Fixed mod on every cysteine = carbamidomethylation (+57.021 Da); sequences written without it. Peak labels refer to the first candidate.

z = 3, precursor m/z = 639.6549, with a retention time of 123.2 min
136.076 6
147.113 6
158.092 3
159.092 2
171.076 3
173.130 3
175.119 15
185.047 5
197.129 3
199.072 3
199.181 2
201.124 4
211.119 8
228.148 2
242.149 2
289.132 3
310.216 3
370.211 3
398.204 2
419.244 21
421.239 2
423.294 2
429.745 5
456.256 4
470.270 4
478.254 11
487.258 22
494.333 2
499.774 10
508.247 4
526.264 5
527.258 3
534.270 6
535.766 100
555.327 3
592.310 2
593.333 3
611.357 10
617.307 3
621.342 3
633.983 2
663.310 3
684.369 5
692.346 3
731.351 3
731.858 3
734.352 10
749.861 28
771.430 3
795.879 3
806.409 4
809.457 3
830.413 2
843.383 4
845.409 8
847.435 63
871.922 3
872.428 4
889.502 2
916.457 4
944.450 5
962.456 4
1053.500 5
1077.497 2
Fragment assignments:
m/z 175.119: y1
m/z 419.244: y3
m/z 534.270: y4
m/z 663.310: y5
m/z 734.352: y6
m/z 847.435: y7
m/z 962.456: y8
m/z 1077.497: y9
m/z 617.307: y10 2+
m/z 731.351: y12 2+
m/z 795.879: y13 2+
m/z 845.409: y14 2+
m/z 228.148: b2
m/z 456.256: b4
m/z 555.327: b5
m/z 684.369: b6
m/z 478.254: b8 2+
m/z 535.766: b9 2+
m/z 592.310: b10 2+
m/z 692.346: b12 2+
m/z 749.861: b13 2+
m/z 806.409: b14 2+
m/z 871.922: b15 2+
m/z 158.092: y1-NH3
m/z 289.132: y2-NH3
m/z 830.413: y7-NH3
m/z 944.450: y8-H2O
m/z 211.119: b2-NH3
m/z 1053.500: b9-NH3
m/z 527.258: b9-NH3 2+
m/z 633.983: precursor-NH3 3+
m/z 731.858: y12 2+ M+1
m/z 872.428: b15 2+ M+1
Leading candidate: ARVEVERDN(deam)LAEDIMR
ID confidence: 0.99
PTMs: deamidation on N9
Formula: C78H133N25O29S
Calculated mass: 1915.9422 Da
Source protein: Vimentin (VIM, P08670)
Measured neutral mass: 1915.943 Da
Stretches of unproven order: A1-R2

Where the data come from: Origin (species): Homo sapiens. Sample details: material: high-grade serous ovarian tumour tissue; clinical group: high-grade serous ovarian cancer. Proteins were cut into peptides with trypsin. The data were collected using HCD fragmentation.